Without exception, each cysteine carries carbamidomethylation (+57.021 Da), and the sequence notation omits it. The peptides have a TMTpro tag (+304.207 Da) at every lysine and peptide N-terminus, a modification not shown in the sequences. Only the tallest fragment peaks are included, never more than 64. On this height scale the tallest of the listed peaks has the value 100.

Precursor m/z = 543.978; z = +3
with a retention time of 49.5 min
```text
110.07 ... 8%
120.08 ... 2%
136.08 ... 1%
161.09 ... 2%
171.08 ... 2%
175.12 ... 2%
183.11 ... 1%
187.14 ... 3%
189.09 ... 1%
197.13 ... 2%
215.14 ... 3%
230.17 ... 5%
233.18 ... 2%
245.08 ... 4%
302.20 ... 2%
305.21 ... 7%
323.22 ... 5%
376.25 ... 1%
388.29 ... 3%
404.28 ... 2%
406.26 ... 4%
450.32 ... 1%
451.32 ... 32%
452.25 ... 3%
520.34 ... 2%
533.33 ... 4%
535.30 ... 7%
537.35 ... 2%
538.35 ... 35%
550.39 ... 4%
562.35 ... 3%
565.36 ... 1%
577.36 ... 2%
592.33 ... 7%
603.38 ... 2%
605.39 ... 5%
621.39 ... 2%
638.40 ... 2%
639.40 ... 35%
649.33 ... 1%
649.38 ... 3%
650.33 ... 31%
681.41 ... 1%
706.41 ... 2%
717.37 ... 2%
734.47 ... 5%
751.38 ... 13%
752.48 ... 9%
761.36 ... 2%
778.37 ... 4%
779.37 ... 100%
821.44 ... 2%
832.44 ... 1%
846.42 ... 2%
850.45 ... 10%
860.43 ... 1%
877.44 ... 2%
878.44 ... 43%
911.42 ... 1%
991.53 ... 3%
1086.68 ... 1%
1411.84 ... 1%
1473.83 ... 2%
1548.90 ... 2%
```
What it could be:
1) TEDEVLTSK | very strong
Chemical formula: C58[13C]14H122N12[15N]4O25; Share of listed intensity explained: 78%; Backbone bonds with an ion: 8 of 8; From protein: RCG51149 (Trir, A6IY38); Position in protein: 135-143; Observed mass: 1628.912 Da; Order taken from the database: none
Ions assigned: {"161.09": "int. TS-CO", "171.08": "int. TS-H2O", "187.14": "int. LT-CO", "189.09": "int. TS", "197.13": "int. LT-H2O", "215.14": "int. LT", "245.08": "int. ED", "305.21": "tag ion", "406.26": "b1", "451.32": "y1", "520.34": "y2-H2O", "535.30": "b2", "538.35": "y2", "621.39": "y3-H2O", "639.40": "y3", "650.33": "b3", "734.47": "y4-H2O", "751.38": "a4", "752.48": "y4", "761.36": "b4-H2O", "779.37": "b4", "850.45": "a5", "860.43": "b5-H2O", "878.44": "b5", "991.53": "b6"}

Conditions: Sample source (organism): Rattus norvegicus. Sample details: material: hippocampus; time: young adult (8 weeks old at start); tmt mix: ethanol gavage and water gavage rats; fraction: 15. Enzyme: trypsin. MS used: Q Exactive HF.